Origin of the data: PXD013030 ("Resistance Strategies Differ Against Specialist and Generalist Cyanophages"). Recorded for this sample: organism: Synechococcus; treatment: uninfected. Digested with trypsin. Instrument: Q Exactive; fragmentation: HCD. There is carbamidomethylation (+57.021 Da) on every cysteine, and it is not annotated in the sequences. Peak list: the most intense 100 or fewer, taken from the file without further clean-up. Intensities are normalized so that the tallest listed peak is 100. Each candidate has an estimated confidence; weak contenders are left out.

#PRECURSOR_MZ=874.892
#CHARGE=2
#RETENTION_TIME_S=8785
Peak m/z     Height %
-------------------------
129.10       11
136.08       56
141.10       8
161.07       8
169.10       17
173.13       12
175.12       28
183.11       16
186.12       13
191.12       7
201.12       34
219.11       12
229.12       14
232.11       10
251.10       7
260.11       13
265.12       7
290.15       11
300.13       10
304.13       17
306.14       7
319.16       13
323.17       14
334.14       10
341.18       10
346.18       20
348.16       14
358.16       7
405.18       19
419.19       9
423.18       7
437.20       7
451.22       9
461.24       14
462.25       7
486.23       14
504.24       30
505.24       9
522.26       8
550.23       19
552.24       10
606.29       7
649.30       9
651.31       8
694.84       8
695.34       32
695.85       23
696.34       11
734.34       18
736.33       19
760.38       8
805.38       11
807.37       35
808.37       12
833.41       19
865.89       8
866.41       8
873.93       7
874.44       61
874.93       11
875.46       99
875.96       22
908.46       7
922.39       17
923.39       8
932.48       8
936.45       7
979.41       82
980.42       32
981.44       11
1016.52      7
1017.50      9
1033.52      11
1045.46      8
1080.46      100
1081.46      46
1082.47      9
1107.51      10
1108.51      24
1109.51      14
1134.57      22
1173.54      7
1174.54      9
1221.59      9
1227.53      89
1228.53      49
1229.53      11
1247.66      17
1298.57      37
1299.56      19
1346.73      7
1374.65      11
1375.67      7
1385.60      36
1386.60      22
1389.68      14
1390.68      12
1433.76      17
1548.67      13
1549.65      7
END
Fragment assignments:
- 175.12: y1+
- 290.15: y2+
- 419.19: y3+
- 550.23: y4+
- 649.30: y5+
- 736.33: y6+
- 807.37: y7+
- 922.39: y8+
- 979.41: y9+
- 1080.46: y10+
- 1227.53: y11+
- 1298.57: y12+
- 1385.60: y13+
- 1548.67: y14+
- 201.12: b2+
- 451.22: b4+
- 522.26: b5+
- 183.11: b2-H2O+
- 346.18: b3-H2O+
- 504.24: b5-H2O+
- 651.31: b6-H2O+
- 173.13: a2+
- 865.89: parent-H2O++
- 191.12: int AF-CO
- 219.11: int AF
- 251.10: int YS
- 265.12: int TY
- 306.14: int SAF
- 136.08: immonium Y
- 505.24: b5-H2O+ iso1
- 808.37: y7+ iso1
- 923.39: y8+ iso1
- 980.42: y9+ iso1
- 1081.46: y10+ iso1
- 1082.47: y10+ iso2
- 1228.53: y11+ iso1
- 1229.53: y11+ iso2
- 1299.56: y12+ iso1
- 1386.60: y13+ iso1
Candidate peptides:
  VTYSAFTGDASVMEDR - 0.99
Modified residues: none; Chemical formula: C74H113N19O28S; Theoretical neutral mass: 1747.7723 Da; Share of listed intensity explained: 53%; Bond coverage: 14 of 15; Neutral mass: 1747.769 Da; Termini: one end was not made by the enzyme; Residues whose order the peaks leave open: V1-T2